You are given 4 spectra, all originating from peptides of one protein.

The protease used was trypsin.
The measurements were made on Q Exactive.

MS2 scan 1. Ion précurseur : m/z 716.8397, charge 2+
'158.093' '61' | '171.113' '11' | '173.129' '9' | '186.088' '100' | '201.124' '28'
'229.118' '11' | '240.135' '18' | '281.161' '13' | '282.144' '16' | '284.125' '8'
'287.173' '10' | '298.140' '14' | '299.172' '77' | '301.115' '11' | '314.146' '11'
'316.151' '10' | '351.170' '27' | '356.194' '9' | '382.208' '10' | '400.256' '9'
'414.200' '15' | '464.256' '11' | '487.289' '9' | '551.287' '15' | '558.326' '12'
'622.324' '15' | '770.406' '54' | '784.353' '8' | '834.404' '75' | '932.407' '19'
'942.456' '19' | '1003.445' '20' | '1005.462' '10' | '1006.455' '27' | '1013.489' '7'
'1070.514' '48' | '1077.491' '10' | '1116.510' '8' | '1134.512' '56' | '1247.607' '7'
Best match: NAIGAGDPDASIGM[+15.9949]K
Certainty: 99%
Next best: none close
What each peak is:
mz,ion
351.17,y3
464.26,y4
551.29,y5
622.32,y6
834.40,y8
1006.46,y10
1077.49,y11
1134.51,y12
1247.61,y13
186.09,b2
299.17,b3
356.19,b4
287.17,y3-64
400.26,y4-64
487.29,y5-64
558.33,y6-64
770.41,y8-64
932.41,y9-17
942.46,y10-64
1013.49,y11-64
1070.51,y12-64
1116.51,y12-18
281.16,b3-18
282.14,b3-17
158.09,a2
171.11,internal IG
173.13,internal SI-28
201.12,internal SI
284.13,internal PDA
301.12,internal GAGD

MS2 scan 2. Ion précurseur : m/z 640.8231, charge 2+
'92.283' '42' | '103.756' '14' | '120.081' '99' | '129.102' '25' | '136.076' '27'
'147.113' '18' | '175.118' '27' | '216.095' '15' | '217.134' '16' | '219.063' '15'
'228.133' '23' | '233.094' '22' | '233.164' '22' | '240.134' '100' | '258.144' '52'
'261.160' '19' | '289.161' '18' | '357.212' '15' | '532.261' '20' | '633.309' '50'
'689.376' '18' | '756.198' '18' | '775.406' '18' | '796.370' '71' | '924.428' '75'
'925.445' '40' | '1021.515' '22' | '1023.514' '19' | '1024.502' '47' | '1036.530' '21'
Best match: GSIVQYTGWNR
Certainty: 99%
Next best: none close
What each peak is:
mz,ion
175.12,y1
289.16,y2
532.26,y4
633.31,y5
796.37,y6
924.43,y7
258.14,b3
357.21,b4
240.13,b3-18
228.13,internal VQ
136.08,immonium Y

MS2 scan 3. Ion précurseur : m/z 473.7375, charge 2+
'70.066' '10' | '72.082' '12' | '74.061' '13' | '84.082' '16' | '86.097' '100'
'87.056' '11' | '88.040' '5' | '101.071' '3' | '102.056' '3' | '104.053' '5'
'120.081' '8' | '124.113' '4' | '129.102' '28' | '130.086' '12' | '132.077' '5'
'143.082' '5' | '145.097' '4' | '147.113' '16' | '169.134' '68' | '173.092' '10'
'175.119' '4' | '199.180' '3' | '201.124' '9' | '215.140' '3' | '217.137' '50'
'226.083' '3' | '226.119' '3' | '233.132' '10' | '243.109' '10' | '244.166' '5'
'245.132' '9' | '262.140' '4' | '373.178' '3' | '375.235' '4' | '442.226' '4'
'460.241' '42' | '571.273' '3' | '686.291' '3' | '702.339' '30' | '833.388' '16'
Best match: LMNQPTDK
Certainty: 99%
Next best: none close
What each peak is:
mz,ion
147.11,y1
262.14,y2
460.24,y4
702.34,y6
833.39,y7
245.13,b2
129.10,y1-18
130.09,y1-17
442.23,y4-18
571.27,y5-17
217.14,a2
226.12,internal QP
243.11,internal NQ
70.07,immonium P
74.06,immonium T
84.08,immonium K-17
86.10,immonium L/I
87.06,immonium N
88.04,immonium D
101.07,immonium Q
104.05,immonium M

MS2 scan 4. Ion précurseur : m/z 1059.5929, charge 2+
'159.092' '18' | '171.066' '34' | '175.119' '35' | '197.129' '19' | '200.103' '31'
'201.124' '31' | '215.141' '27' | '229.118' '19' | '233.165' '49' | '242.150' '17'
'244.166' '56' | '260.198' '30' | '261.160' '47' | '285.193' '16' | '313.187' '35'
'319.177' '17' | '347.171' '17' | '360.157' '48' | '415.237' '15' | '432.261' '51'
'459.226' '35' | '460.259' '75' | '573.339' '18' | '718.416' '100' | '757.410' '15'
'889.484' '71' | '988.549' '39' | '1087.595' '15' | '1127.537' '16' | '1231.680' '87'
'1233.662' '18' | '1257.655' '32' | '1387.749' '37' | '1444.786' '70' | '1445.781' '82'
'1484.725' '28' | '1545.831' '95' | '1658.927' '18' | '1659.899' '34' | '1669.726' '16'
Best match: FLAGAITGGVGSVVGNPFDVLK
Certainty: 90%
Next best: none close
What each peak is:
mz,ion
260.20,y2
718.42,y6
889.48,y8
988.55,y9
1087.60,y10
1231.68,y12
1387.75,y14
1444.79,y15
1545.83,y16
1658.93,y17
261.16,b2
460.26,b5
573.34,b6
233.17,a2
432.26,a5
197.13,internal IT-18
200.10,internal AGA
215.14,internal IT
242.15,internal LAG
313.19,internal LAGA
360.16,internal PFD
459.23,internal PFDV
1445.78,y15 M+1

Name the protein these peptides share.
Mitochondrial carrier protein (THAPSDRAFT_21069, B8BSF4, Thalassiosira pseudonana).

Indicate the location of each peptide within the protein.
NAIGAGDPDASIGMK (87-101), FLAGAITGGVGSVVGNPFDVLK (102-123), GSIVQYTGWNR (178-188), LMNQPTDK (219-226).

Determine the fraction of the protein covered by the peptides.
Coverage = 56/282 residues = 20%.